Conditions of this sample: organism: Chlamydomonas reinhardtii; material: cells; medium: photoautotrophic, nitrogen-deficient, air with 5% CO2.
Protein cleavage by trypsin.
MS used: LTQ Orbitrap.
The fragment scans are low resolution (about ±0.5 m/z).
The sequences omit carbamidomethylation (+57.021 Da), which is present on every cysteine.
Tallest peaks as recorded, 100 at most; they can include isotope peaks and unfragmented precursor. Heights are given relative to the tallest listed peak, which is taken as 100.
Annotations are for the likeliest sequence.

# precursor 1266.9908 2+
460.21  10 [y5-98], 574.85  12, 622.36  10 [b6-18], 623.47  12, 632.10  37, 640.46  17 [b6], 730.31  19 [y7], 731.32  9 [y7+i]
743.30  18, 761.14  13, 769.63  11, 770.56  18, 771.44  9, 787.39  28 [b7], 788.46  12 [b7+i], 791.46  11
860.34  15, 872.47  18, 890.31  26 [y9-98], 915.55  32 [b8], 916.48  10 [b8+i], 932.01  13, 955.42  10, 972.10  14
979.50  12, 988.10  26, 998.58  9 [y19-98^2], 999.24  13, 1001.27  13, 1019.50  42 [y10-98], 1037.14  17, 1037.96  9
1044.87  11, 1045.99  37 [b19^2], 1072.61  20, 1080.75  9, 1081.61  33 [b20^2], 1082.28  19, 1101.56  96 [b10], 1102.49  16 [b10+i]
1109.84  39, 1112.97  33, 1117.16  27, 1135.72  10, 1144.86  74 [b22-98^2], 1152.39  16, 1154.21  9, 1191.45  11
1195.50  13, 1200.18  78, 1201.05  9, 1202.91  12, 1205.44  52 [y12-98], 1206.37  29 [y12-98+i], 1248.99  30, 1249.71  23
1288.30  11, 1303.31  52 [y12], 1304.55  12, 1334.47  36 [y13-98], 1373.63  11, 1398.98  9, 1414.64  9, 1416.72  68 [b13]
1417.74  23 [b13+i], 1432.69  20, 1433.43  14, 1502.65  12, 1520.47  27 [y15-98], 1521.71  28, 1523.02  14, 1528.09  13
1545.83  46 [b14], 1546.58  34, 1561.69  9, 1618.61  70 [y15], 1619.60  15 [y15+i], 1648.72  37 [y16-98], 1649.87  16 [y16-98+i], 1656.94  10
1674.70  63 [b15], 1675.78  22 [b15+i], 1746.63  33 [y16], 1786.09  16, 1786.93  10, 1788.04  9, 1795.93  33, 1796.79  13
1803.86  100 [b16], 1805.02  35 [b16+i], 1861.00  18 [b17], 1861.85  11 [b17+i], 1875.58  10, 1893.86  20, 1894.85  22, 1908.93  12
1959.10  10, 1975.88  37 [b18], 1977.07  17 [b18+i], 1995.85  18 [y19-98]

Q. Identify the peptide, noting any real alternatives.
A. NPLDSIFKGEEGEEEEGDDAGS[Phospho]E
Certainty: very high

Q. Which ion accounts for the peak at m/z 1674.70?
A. m/z 1674.70 is identified as b15, representing the first 15 residues (NPLDSIFKGEEGEEE), charge 1+.